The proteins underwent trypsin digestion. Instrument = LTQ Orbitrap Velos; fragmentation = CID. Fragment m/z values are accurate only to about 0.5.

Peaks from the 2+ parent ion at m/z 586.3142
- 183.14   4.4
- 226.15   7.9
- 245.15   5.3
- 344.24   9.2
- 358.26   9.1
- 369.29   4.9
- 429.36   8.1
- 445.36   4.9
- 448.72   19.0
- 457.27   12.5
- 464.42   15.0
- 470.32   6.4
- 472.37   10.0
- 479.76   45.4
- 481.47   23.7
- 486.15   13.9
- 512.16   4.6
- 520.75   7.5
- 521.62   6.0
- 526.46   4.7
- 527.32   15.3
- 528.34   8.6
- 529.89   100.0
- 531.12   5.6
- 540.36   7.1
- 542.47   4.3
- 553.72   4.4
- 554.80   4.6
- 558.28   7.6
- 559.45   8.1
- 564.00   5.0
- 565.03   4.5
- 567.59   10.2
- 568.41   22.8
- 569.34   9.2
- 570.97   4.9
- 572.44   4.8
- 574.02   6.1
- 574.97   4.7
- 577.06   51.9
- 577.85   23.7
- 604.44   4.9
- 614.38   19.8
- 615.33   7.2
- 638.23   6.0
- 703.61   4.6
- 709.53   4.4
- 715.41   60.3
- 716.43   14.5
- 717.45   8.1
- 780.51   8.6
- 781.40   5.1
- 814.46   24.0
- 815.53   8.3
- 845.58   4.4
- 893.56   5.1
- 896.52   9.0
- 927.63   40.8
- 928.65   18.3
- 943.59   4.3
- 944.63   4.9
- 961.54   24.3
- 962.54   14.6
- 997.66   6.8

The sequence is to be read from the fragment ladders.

The precursor is at m/z 586.3142, its charge is 2+, and its neutral mass is 1170.614 Da.

For the y series, read from the C-terminus and start from water plus a proton (19.018):
y(n) 369.29: +350.27 = residues not identified by this step
y(n) 470.32: +101.03 = T
y(n) 527.32: +57.00 = G
y(n) 614.38: +87.06 = S
y(n) 715.41: +101.03 = T
y(n) 814.46: +99.05 = V
y(n) 961.54: +147.08 = F
Mass difference, last y ion to MH+: 210.08 = a gap that fits L/I + P (order open)

b ladder from the N-terminus, baseline proton = 1.007:
b(n) 358.26: +357.25 = residues not identified by this step
b(n) 457.27: +99.01 = V
b(n) 558.28: +101.01 = T
b(n) 997.66: +439.38 = residues not identified by this step
From the last b ion to the whole peptide (MH+, less water): 155.95 = R

From b 997.66, y 369.29 and the neutral mass: 194.32 = a gap that fits G + H, or P + P (order open)

Partial sequence: <gap 210.08>FVTSGT<gap 194.32>R.

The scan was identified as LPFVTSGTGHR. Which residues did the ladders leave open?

LP weighs 210.137, for the gap of 210.08.
GH weighs 194.080, for the gap of 194.32.
The peptide's calculated mass is 1170.615 Da.

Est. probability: 0.99
Ion assignments: a(2) (183.14), b(3) (358.26), y(3) (369.29), a(4) (429.36), b(4) (457.27), y(4) (470.32), y(9)-H2O^2 (472.37), y(9)^2 (481.47), y(5) (527.32), y(10)^2 (529.89), b(5)-H2O (540.36), b(5) (558.28), p-H2O^2 (577.06), y(6) (614.38), y(6) M+1 (615.33), y(7) (715.41), y(7) M+1 (716.43), y(8) (814.46), y(8) M+1 (815.53), y(9)-H2O (943.59), y(9) (961.54), y(9) M+1 (962.54), b(10) (997.66)